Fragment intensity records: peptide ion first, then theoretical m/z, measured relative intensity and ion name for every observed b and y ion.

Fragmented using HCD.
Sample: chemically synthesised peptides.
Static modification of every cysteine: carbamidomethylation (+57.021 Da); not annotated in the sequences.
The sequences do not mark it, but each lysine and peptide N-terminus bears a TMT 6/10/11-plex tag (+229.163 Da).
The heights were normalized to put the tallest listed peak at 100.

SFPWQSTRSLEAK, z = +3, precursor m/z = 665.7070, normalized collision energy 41
317.202 72 b_1
376.276 38 y_1
447.313 53 y_2
464.271 100 b_2
466.790 2 y_6++
517.314 6 y_7++
560.830 6 y_8++
561.323 11 b_3
576.355 37 y_3
610.325 9 b_8++
624.859 7 y_9++
653.841 4 b_9++
689.440 20 y_4
710.383 3 b_10++
717.899 8 y_10++
747.403 35 b_4
766.425 52 y_11++
774.904 16 b_11++
776.472 38 y_5
810.423 5 b_12++
839.959 17 y_12++
875.461 21 b_5
962.493 9 b_6
1063.541 5 b_7
1120.652 4 y_8
1248.711 3 y_9
1531.843 5 y_11

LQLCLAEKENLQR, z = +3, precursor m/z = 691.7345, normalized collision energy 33
175.119 100 y_1
303.178 12 y_2
343.254 58 b_1
416.262 6 y_3
471.313 49 b_2
508.806 54 y_6++
530.305 46 y_4
573.327 13 y_7++
584.397 35 b_3
608.846 20 y_8++
659.347 16 y_5
665.388 13 y_9++
707.928 48 b_8++
744.428 39 b_4
745.403 41 y_10++
772.450 54 b_9++
801.945 30 y_11++
829.471 67 b_10++
865.975 83 y_12++
886.013 42 b_11++
928.549 19 b_6
950.042 85 b_12++
1016.605 6 y_6
1057.591 29 b_7
1145.648 4 y_7
1329.769 12 y_9

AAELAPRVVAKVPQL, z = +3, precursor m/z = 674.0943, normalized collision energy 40
132.102 3 y_1
260.160 23 y_2
301.207 48 b_1
357.213 100 y_3
372.244 36 b_2
456.282 8 y_4
469.785 36 b_7++
501.287 97 b_3
519.319 3 b_8++
604.372 5 b_10++
614.371 64 b_4
685.408 78 b_5
703.956 19 y_11++
760.498 17 y_12++
782.461 3 b_6
783.001 9 b_11++
813.540 5 y_5
825.019 3 y_13++
832.535 3 b_12++
860.538 6 y_14++
884.577 8 y_6
983.645 5 y_7
1082.714 3 y_8
1207.736 5 b_10
1335.867 3 y_10
1406.905 3 y_11

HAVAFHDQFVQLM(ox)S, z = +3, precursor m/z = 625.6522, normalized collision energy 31
106.050 1 y_1
253.085 26 y_2
269.171 1 b_3++
304.690 1 b_4++
366.169 9 y_3
367.229 2 b_1
438.266 2 b_2
446.753 4 b_6++
494.228 1 y_4
504.267 17 b_7++
537.335 4 b_3
568.296 42 b_8++
608.372 6 b_4
641.830 85 b_9++
691.364 78 b_10++
755.394 100 b_11++
811.936 15 b_12++
892.499 2 b_6
1007.526 2 b_7

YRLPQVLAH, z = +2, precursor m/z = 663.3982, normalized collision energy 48
156.077 100 y_1
227.114 14 y_2
340.198 1 y_3
380.239 3 b_4++
393.234 10 b_1
444.269 13 b_5++
493.803 2 b_6++
549.335 14 b_2
550.345 3 b_7++
662.419 2 b_3
759.471 7 b_4
887.530 12 b_5
986.598 3 b_6

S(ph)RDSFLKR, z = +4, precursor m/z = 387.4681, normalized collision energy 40
175.119 100 y_1
266.692 10 y_2++
323.234 26 y_3++
384.235 3 y_7+++
396.768 24 y_4++
440.284 33 y_5++
497.798 18 y_6++

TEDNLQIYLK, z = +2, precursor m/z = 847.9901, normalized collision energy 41
331.218 27 b_1
376.276 66 y_1
460.260 25 b_2
489.360 33 y_2
575.287 100 b_3
652.423 36 y_3
689.330 78 b_4
765.507 13 y_4
802.414 45 b_5
893.566 5 y_5
930.473 57 b_6
1006.650 2 y_6
1043.557 12 b_7
1120.693 2 y_7
1206.620 4 b_8